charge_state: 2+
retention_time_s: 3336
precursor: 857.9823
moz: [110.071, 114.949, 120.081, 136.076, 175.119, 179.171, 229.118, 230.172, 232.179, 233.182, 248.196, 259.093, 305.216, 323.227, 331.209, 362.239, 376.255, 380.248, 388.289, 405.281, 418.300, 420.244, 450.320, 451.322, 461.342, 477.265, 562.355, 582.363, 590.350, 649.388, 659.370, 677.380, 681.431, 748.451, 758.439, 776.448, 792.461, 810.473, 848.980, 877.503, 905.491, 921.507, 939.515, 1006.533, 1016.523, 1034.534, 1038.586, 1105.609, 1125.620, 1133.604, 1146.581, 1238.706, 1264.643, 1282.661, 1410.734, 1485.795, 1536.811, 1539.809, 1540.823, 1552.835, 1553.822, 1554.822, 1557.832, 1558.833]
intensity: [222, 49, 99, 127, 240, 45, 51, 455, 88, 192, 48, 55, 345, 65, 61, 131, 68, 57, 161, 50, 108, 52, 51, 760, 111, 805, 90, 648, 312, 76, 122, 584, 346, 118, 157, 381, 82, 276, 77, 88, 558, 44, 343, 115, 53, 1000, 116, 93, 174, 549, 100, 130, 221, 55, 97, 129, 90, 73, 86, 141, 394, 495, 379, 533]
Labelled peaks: y1 451.322; y2 582.363; y3 681.431; y4 810.473; y5 939.515; y6 1038.586; y7 1125.620; y8 1238.706; b1 362.239; b2 477.265; b3 590.350; b4 677.380; b5 776.448; b6 905.491; b7 1034.534; b8 1133.604; b9 1264.643; y4-H2O 792.461; y5-H2O 921.507; b4-H2O 659.370; b5-H2O 758.439; b7-H2O 1016.523; a3 562.355; a4 649.388; a5 748.451; a6 877.503; a8 1105.609; parent-H2O 2+ 848.980; int DL 229.118; int EE 259.093; tag ion 305.216
Putative peptide: (tmtpro)-GDLSVEEVMK(tmtpro) (99%)
Mods: a TMTpro tag on the N-terminus and a TMTpro tag on K10
Chemical formula: C62[13C]14H129N13[15N]4O24S
Mass error: +1.9 ppm
Backbone bonds with an ion: 9 of 9
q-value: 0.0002
Protein match: Uncharacterized protein KIAA1143 (KIAA1143, Q96AT1)
Protein positions: 65-74
Protein's organism: Homo sapiens

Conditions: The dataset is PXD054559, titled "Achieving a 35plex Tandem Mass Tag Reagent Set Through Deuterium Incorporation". Sample from Homo sapiens. Sample conditions: material: cells. Enzyme used for proteolysis: trypsin. Ion dissociation was performed by HCD.